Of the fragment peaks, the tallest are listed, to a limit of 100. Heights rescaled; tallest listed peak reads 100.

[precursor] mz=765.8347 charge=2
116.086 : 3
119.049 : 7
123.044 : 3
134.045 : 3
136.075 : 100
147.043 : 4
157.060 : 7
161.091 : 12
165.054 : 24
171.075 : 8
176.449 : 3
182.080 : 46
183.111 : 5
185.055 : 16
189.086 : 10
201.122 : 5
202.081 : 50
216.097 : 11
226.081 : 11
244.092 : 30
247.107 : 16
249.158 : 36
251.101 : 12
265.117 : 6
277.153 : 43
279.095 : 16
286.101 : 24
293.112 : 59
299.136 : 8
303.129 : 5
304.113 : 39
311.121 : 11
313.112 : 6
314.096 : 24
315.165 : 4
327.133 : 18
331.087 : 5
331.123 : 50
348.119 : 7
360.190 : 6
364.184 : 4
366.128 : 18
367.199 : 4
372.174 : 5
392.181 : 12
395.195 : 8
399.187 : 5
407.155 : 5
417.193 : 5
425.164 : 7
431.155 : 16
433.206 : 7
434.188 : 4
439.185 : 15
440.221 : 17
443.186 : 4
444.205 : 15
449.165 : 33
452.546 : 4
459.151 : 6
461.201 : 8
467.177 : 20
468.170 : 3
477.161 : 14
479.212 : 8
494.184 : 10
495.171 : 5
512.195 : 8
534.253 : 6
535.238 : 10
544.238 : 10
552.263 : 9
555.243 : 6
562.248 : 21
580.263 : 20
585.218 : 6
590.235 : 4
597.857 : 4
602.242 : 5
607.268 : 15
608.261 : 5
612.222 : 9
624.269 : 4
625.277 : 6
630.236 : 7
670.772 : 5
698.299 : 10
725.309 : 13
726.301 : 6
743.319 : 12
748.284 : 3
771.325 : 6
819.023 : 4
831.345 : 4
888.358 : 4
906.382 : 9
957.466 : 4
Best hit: TSDYLYYISNEY
Match confidence: 99%
Lower-ranked matches: none close
Modifications: none | Precursor error: -0.9 ppm | Matched intensity: 71% | Source protein: Dipeptidyl peptidase 4 (DPP4, P27487) | Order not fixed by the main ion series: T1-S2
Peak annotations:
ion	m/z
imm. Y	136.075
y2-H2O	293.112
SNE internal	331.123
SN internal	202.081
y1	182.080
YL internal	277.153
b3	304.113
YL-CO internal	249.158
b4-H2O	449.165
NE internal	244.092
b3-H2O	286.101
b5-H2O	562.248
b5	580.263
b4	467.177
SDY internal	366.128
YY internal	327.133
DY internal	279.095
y5-H2O	607.268
ISNE internal	444.205
b6-H2O	725.309
a2	161.091
b6	743.319
DYL internal	392.181
DY-CO internal	251.101
NE-CO internal	216.097
y2	311.121
NE-H2O internal	226.081
b2	189.086
y4-H2O	494.184
a5	552.263
b7	906.382
y4	512.195
SDYL internal	479.212
b2-H2O	171.075
YY-CO internal	299.136
SDY-H2O internal	348.119
y3	425.164
y6-NH3	771.325
SNE-H2O internal	313.112
y5	625.277
DYLY internal	555.243
y3-H2O	407.155
IS internal	201.122
y4-NH3	495.171
y5-NH3	608.261
IS-H2O internal	183.111
YIS internal	364.184
ISN internal	315.165

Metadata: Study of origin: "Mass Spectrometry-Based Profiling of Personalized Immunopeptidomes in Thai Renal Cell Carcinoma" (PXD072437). Source organism: Homo sapiens. No enzymatic digestion preceded the measurement of these peptides. The instrument in this experiment was Q Exactive HF.